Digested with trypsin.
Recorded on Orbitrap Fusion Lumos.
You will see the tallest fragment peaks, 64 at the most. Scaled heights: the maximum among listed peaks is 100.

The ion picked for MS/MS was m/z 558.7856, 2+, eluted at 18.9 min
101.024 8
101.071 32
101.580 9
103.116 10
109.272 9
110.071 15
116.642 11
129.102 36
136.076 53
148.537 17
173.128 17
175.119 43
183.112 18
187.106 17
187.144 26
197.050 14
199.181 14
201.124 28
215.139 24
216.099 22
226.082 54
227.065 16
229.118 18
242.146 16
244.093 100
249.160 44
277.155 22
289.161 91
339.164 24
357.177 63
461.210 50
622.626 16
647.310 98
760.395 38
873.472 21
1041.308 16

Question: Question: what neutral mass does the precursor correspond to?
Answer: Result 1115.557 Da; calc: (m/z − 1.00728) × 2.

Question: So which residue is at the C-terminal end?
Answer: Arginine, R.

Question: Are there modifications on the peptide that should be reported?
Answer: No reportable modification.

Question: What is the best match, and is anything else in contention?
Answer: QDLLSVGDNR, probability 0.99

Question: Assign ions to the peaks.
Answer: a1 (101.071) | int LS-CO (173.128) | y1 (175.119) | int LS-H2O (183.112) | int SV (187.106) | int LS (201.124) | a2 (216.099) | b2-H2O (226.082) | b2-NH3 (227.065) | int DL (229.118) | b2 (244.093) | y2 (289.161) | b3-H2O (339.164) | b3 (357.177) | y4 (461.210) | y6 (647.310) | y7 (760.395) | y8 (873.472)